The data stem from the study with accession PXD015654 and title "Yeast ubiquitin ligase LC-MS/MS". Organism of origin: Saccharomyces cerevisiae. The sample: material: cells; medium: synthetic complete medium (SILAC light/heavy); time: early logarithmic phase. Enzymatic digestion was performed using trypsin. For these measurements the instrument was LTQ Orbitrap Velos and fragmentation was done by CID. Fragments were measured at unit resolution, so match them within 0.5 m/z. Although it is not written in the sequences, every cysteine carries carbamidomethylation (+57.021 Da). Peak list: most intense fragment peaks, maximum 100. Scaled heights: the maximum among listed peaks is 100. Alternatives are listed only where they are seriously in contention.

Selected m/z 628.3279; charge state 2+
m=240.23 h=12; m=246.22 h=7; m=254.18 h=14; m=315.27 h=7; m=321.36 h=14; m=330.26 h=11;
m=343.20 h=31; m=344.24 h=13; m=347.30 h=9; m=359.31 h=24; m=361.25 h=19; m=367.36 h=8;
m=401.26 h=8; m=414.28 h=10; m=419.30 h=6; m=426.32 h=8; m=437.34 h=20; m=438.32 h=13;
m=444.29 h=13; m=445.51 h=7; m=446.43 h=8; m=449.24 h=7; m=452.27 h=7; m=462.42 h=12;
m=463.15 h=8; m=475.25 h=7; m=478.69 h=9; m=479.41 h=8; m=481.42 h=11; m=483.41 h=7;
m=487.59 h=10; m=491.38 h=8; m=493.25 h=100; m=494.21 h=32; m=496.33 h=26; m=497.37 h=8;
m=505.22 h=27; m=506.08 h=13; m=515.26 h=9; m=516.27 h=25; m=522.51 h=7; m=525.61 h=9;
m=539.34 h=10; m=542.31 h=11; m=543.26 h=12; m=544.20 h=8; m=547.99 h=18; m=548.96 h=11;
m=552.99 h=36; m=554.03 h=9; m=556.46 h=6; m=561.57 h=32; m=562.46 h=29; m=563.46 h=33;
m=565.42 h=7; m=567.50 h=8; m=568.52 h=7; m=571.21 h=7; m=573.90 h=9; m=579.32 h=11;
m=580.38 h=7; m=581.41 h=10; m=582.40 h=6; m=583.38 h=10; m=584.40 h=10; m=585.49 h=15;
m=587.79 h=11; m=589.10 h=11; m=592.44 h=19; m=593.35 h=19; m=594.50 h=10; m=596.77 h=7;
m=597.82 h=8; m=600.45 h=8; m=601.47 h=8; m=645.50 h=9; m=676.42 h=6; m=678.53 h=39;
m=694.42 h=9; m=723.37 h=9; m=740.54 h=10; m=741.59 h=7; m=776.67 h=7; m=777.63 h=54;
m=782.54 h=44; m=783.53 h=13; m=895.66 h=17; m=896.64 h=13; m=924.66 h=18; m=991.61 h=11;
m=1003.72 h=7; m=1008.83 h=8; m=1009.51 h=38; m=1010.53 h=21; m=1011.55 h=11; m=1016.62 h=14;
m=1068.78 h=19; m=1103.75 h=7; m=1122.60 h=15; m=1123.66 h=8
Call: CSIIHEYISK[+6.0201]
Probability: 99%
PTMs: a heavy SILAC label on K10; Molecular formula: C49[13C]6H88N14O17S; Calculated monoisotopic mass: 1254.6374 Da; Error: +3.1 ppm; Matched intensity: 15%; Bonds covered: 7 of 9; From protein: Partitioning protein REP1 (REP1, P03871); Protein positions: 195-204; Stretches of unproven order: C1-S2, Y7-I8
Labelled peaks: 240.23 y2; 343.20 b3-H2O; 361.25 b3; 446.43 a4; 516.27 y4; 645.50 y5; 740.54 b6; 782.54 y6; 783.53 y6 13C; 895.66 y7; 1008.83 y8; 1016.62 b8; 1103.75 b9